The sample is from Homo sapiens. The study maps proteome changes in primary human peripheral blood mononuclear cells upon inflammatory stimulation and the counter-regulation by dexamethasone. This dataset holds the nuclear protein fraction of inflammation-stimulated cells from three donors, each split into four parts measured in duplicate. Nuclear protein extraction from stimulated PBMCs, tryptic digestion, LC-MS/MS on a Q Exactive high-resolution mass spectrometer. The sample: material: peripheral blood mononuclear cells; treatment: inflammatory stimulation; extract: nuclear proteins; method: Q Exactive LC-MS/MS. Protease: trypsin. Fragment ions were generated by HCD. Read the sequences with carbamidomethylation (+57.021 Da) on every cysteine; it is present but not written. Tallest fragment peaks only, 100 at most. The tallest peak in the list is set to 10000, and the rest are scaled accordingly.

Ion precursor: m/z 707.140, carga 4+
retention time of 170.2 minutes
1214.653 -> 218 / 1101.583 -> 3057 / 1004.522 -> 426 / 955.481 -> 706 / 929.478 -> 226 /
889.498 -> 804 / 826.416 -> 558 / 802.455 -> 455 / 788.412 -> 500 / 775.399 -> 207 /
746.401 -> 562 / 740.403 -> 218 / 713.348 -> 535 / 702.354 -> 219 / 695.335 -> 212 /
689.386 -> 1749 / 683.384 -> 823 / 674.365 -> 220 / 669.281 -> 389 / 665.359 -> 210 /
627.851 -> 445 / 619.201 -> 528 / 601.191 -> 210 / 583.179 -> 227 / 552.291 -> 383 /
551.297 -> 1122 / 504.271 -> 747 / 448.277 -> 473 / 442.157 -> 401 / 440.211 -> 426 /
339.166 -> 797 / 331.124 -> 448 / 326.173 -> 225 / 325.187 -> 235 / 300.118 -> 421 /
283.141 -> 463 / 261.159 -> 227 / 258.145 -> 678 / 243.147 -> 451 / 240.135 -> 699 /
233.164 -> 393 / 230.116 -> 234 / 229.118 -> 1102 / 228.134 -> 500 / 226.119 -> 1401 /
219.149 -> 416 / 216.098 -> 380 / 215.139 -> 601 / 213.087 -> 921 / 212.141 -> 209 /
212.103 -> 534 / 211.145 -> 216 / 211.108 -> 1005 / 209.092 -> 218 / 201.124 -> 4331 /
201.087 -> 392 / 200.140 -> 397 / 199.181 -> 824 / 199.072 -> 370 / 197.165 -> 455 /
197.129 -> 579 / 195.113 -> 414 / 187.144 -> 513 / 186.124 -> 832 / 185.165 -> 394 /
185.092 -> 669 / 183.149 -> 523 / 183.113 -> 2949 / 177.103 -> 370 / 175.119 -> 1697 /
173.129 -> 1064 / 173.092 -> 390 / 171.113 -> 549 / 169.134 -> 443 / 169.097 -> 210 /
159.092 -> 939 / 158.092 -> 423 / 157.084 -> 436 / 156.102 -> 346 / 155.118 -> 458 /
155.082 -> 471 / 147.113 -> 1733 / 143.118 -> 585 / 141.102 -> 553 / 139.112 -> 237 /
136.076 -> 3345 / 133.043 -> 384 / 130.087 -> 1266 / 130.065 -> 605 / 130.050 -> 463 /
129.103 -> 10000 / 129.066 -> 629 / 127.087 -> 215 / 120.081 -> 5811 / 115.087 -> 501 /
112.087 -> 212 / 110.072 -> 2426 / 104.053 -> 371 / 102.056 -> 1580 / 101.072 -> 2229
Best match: EVQTNDLKEVVNKLIPDSIGKDIEK selected as M+1
Certainty: 90%
Molecular formula: C123H210N32O43; Calculated mass: 2823.5230 Da; Cleavages seen: 9 of 24; From protein: Small ribosomal subunit protein eS1 (RPS3A, P61247); Location: 175-199; Organism: Homo sapiens; Precursor neutral mass: 2824.531 Da (M+1 peak); Residues whose order the peaks leave open: E1-V2, Q3-L14, G20-K21, D22-E24
Peak identities: y1+ (147.113), y4+ (504.271), y6+ (689.386), y7+ (802.455), y8+ (889.498), y9+ (1004.522), y10+ (1101.583), y10++ (551.297), y11+ (1214.653), b2+ (229.118), y1-H2O+ (129.103), y1-NH3+ (130.087), y2-H2O+ (258.145), b2-H2O+ (211.108), b3-H2O+ (339.166), b4-H2O+ (440.211), b6-H2O+ (669.281), b13-H2O++ (740.403), a1+ (102.056), a2+ (201.124), internal PDS (300.118), internal IPD (326.173), internal TND (331.124), immonium Q (101.072)